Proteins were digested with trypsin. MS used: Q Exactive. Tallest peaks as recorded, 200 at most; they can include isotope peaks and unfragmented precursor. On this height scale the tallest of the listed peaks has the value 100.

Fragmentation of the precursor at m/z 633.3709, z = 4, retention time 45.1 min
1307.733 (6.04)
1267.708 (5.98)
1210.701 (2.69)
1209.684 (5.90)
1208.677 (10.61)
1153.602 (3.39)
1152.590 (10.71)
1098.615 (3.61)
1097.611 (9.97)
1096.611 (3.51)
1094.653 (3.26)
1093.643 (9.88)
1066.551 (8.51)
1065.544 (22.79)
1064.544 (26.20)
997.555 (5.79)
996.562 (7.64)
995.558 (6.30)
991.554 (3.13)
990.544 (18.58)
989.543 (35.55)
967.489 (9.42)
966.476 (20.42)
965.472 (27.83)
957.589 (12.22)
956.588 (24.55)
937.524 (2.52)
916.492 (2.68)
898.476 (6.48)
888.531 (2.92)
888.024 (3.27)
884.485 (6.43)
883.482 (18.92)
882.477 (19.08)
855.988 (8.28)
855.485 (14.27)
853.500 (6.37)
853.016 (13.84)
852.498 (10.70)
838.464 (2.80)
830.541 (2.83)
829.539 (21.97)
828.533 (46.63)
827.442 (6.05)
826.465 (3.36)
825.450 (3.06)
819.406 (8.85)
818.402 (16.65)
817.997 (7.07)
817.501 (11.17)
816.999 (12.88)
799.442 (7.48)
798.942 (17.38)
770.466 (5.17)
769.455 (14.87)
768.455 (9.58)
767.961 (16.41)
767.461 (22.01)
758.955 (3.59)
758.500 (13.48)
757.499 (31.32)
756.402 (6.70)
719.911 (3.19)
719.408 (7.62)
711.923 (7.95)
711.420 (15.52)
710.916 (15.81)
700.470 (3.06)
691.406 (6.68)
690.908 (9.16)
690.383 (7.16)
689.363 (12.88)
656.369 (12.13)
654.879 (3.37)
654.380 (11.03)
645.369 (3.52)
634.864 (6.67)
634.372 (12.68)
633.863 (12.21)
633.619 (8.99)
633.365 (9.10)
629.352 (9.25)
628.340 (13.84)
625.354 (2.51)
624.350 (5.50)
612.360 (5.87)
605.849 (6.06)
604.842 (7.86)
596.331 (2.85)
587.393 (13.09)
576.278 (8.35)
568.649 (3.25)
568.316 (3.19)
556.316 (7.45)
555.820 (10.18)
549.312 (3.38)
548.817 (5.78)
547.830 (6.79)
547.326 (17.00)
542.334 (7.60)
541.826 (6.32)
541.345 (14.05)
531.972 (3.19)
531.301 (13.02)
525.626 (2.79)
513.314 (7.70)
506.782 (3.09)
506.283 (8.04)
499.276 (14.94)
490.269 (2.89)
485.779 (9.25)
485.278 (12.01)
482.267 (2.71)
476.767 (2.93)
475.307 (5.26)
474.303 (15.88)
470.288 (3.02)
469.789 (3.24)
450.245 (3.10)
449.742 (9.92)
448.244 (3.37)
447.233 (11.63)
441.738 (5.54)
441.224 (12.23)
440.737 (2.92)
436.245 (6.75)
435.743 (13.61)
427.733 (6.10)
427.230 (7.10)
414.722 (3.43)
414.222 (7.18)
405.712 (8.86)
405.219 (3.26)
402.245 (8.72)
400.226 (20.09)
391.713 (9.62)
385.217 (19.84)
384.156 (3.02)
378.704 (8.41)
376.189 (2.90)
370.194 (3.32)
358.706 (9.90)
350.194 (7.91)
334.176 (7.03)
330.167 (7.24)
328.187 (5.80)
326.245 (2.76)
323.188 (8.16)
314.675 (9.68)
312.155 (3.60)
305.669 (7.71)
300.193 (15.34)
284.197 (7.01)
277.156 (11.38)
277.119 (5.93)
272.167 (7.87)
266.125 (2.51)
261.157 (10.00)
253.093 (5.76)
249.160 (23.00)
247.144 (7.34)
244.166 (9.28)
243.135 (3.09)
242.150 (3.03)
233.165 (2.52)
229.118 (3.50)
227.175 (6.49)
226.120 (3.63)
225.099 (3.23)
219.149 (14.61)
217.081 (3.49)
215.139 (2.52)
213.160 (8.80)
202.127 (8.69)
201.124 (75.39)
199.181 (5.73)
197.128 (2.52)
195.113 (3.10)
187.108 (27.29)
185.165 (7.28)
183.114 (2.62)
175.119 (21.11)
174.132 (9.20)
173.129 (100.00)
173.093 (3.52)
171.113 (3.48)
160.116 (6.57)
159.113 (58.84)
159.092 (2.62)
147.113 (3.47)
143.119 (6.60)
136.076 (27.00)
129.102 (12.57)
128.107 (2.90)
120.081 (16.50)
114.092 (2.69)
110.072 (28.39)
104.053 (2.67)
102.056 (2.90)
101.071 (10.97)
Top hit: RLDKDQAAVLLVDHQAGLLSLVR
Certainty: secure
PTMs: none; Calculated monoisotopic mass: 2529.4391 Da; Mass error: +6.1 ppm; Backbone bonds with an ion: 18 of 22; Measured neutral mass: 2529.454 Da; Stretches of unproven order: R1-D3, S20-V22
Peaks accounted for: Q immonium = 101.071 | H immonium = 110.072 | y1 = 175.119 | internal AAV = 242.150 | internal AVL = 284.197 | b5-H2O++ = 305.669 | b5++ = 314.675 | internal VLL = 326.245 | internal LVD = 328.187 | b6-NH3++ = 370.194 | b6++ = 378.704 | b3 = 385.217 | b7-H2O++ = 405.219 | b7-NH3++ = 405.712 | b7++ = 414.222 | b7++ M+1 = 414.722 | b8-H2O++ = 440.737 | b8-NH3++ = 441.224 | b8++ = 449.742 | b8++ M+1 = 450.245 | y9-H2O++ = 469.789 | y9-H2O++ M+1 = 470.288 | y4 = 474.303 | y4 M+1 = 475.307 | b9-H2O++ = 490.269 | b9++ = 499.276 | b4 = 513.314 | b14+++ = 525.626 | y10++ = 547.326 | y10++ M+1 = 547.830 | b10++ = 555.820 | b15+++ = 568.316 | b15+++ M+1 = 568.649 | y5 = 587.393 | y11-NH3++ = 596.331 | y11++ = 604.842 | b11++ = 612.360 | b5 = 628.340 | prec++++ = 633.365 | prec++++ M+1 = 633.619 | y12-H2O++ = 645.369 | y12++ = 654.380 | y12++ M+1 = 654.879 | y6 = 700.470 | y13++ = 710.916 | y13++ M+1 = 711.420 | y13++ M+2 = 711.923 | b13++ = 719.408 | b13++ M+1 = 719.911 | b6 = 756.402 | y7 = 757.499 | y7 M+1 = 758.500 | y14-NH3++ = 758.955 | y14++ = 767.461 | y14++ M+1 = 767.961 | a7 = 799.442 | y15++ = 816.999 | y15++ M+1 = 817.501 | y15++ M+2 = 817.997 | b7 = 827.442 | y8 = 828.533 | y8 M+1 = 829.539 | y8 M+2 = 830.541 | y17++ = 888.024 | y17++ M+1 = 888.531 | b8 = 898.476 | y9 = 956.588 | y9 M+1 = 957.589 | y10 = 1093.643 | y10 M+1 = 1094.653 | y11 = 1208.677 | y11 M+1 = 1209.684 | y12 = 1307.733
Further peaks fit a co-eluting peptide: TVVFELEWNK [z=2] - y1 = 147.113 | b2 = 201.124 | y2 = 261.157 | b3 = 300.193 | y3 = 447.233 | y4 = 576.278 | y5 = 689.363 | y6 = 818.402 | y7 = 965.472 | y8 = 1064.544